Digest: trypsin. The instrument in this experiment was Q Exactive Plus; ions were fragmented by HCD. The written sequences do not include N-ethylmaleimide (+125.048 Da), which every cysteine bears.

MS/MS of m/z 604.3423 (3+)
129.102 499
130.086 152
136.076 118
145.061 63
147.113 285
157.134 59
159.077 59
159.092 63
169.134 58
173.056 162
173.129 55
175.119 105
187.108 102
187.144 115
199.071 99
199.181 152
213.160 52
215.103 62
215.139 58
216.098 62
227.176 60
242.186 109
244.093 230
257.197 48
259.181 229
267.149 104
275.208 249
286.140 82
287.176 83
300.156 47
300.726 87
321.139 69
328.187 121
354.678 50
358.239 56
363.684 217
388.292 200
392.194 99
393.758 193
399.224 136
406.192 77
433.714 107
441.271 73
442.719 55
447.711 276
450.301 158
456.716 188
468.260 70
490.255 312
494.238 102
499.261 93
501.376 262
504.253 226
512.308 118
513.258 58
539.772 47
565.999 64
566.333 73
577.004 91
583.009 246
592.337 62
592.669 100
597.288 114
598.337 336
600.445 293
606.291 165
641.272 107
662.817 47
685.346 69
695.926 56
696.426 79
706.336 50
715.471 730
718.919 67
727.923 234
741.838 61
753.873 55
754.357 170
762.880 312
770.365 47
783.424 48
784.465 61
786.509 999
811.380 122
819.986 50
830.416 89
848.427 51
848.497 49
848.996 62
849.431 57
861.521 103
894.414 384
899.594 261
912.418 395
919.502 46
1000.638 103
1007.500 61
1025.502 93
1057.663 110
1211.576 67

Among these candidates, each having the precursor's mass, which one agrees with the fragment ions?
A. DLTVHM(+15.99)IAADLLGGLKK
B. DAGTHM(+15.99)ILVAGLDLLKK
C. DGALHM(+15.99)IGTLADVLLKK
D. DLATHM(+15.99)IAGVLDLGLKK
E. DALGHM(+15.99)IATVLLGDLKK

C
b and y ions that find a matching peak: 4 for A, 11 for B, 32 for C, 9 for D and 15 for E.

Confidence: 99%
Peak assignments: 129.10: y1-H2O | 130.09: y1-NH3 | 145.06: a2 | 147.11: y1 | 159.08: GT internal | 173.06: b2 | 187.11: DV-CO internal | 187.14: TL-CO internal | 199.18: LL-CO internal | 213.16: VL internal | 215.10: DV internal | 215.14: TL internal | 216.10: a3 | 227.18: LL internal | 242.19: LK internal | 244.09: b3 | 257.20: y2-H2O | 275.21: y2 | 286.14: ADV internal | 300.16: LAD internal | 300.73: y5++ | 321.14: b6++ | 328.19: DVL internal | 358.24: y6++ | 388.29: y3 | 393.76: y7++ | 399.22: LADV internal | 406.19: b8++ | 441.27: DVLL internal | 447.71: b9-H2O++ | 450.30: y8++ | 456.72: b9++ | 494.24: b5 | 501.38: y4 | 504.25: b10-H2O++ | 513.26: b10++ | 539.77: b11-H2O++ | 566.00: y16+++ | 566.33: y16+++ iso1 | 583.01: prec-CH4SO+++ | 597.29: b12-H2O++ | 598.34: prec-H2O+++ | 600.45: y5 | 606.29: b12++ | 641.27: b6 | 695.93: y13-CH4SO++ | 696.43: y13-CH4SO++ iso1 | 715.47: y6 | 718.92: y13-H2O++ | 727.92: y13++ | 754.36: b7 | 784.47: y14++ | 786.51: y7 | 811.38: b8 | 819.99: y15++ | 848.43: b9-CH4SO | 848.50: y16++ | 849.00: y16++ iso1 | 894.41: b9-H2O | 899.59: y8 | 912.42: b9 | 1000.64: y9 | 1007.50: b10-H2O | 1025.50: b10 | 1057.66: y10 | 1211.58: b12